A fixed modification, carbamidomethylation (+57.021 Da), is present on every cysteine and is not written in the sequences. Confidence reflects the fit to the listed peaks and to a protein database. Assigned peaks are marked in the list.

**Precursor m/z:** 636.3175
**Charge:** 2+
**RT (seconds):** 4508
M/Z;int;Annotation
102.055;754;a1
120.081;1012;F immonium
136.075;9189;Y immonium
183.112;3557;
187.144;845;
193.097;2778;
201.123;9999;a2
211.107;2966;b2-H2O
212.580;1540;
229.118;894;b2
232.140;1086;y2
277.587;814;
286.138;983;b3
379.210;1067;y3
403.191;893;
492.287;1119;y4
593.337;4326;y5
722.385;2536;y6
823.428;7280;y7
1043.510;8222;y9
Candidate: EVGYTETIFGR (confident, 99%)
Mods: none; Monoisotopic mass: 1270.6194 Da; Matched intensity: 83%; Residues whose order the peaks leave open: E1-V2, G10-R11

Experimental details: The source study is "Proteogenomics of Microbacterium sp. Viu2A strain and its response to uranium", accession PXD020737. Species of origin: Microbacterium sp. Digestion enzyme: trypsin. MS used: Q Exactive HF.